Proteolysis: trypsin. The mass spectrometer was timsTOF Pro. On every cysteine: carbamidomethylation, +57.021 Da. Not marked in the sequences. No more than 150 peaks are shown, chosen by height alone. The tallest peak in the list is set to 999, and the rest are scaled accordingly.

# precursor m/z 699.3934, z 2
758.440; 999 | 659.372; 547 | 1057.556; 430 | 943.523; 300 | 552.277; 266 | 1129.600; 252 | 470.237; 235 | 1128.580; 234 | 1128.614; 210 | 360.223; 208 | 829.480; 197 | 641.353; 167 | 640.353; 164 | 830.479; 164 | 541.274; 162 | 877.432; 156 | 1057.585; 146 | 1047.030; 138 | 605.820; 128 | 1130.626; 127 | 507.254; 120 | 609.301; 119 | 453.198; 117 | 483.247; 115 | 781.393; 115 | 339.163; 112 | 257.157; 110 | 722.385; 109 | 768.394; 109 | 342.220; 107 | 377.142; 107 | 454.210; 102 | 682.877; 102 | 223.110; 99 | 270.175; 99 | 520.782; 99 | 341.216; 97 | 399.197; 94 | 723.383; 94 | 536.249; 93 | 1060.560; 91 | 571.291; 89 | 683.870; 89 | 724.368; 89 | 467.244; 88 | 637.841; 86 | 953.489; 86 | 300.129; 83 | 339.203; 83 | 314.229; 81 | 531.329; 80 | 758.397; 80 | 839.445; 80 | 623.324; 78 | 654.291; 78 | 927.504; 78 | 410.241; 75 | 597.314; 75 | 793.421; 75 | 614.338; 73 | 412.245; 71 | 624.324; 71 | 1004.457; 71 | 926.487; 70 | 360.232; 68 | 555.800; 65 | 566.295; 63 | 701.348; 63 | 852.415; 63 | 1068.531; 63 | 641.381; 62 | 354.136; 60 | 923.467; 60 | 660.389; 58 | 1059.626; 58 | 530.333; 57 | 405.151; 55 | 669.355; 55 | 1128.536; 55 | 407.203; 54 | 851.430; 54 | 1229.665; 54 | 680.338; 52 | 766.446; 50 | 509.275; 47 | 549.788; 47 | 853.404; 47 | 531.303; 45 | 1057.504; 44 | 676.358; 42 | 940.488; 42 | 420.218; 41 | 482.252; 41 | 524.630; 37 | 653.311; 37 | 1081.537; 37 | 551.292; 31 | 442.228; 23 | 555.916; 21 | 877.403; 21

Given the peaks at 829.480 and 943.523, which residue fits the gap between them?
Spacing 114.043 -> asparagine (N), residue mass 114.043.

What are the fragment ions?
758.440	y8
659.372	y7
1057.556	y11
943.523	y10
552.277	b6-17
1128.614	y12
360.223	y4
829.480	y9
641.353	y7-18
640.353	b7
830.479	y9 13C
605.820	y13-17^2+
722.385	b8-17
520.782	y11-17^2+
341.216	b4
399.197	internal-VANN
723.383	b8-17 13C
300.129	internal-ANN
623.324	b7-17
614.338	y13^2+
926.487	y10-17
555.800	y12-18^2+
530.333	y6
851.430	b9-17
551.292	b6-18

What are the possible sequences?
GIVANNAVEAVAAAK
Probability correct: 99%